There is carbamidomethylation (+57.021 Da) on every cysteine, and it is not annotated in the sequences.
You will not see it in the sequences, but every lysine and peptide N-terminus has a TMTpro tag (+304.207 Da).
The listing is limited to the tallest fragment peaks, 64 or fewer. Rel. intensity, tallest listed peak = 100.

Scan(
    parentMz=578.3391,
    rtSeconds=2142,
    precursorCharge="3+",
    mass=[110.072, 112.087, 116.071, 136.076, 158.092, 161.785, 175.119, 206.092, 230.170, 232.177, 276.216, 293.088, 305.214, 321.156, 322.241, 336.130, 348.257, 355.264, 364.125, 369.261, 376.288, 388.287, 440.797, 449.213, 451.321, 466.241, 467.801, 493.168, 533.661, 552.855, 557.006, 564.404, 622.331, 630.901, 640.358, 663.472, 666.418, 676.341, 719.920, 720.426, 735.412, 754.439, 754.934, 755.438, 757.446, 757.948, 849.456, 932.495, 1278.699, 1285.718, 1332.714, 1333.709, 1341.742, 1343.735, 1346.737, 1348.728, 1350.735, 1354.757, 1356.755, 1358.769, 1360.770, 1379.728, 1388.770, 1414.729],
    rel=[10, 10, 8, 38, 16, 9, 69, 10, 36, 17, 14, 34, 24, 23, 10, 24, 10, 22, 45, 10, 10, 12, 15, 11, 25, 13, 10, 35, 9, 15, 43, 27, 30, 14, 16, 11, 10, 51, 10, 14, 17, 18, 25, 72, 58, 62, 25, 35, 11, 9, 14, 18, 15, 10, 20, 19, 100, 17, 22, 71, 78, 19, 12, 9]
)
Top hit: KM(ox)NLGVGAYR
Reliability: very strong
Elemental formula: C64[13C]14H131N17[15N]4O20S; Precursor mass error: +0.2 ppm; Share of listed intensity explained: 23%; Backbone bonds with an ion: 6 of 9; Observed mass: 1731.995 Da; Residues whose order the peaks leave open: G5-V6, G7-Y9
Peaks accounted for: R-NH3 immonium 112.09, Y immonium 136.08, y1-NH3 158.09, y1 175.12, intact tag 305.21, y2-NH3 321.16, b1²⁺ 369.26, y4-NH3 449.21, y4 466.24, prec-CH4SO³⁺ 557.01, y6 622.33, y7 735.41, y8 849.46, y9-CH4SO 932.50

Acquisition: organism=Homo sapiens. Sample details: strain: PC3; fraction: 18. The enzyme used for digestion was trypsin. The peptide ions were fragmented by HCD; the mass spectrometer was Q Exactive.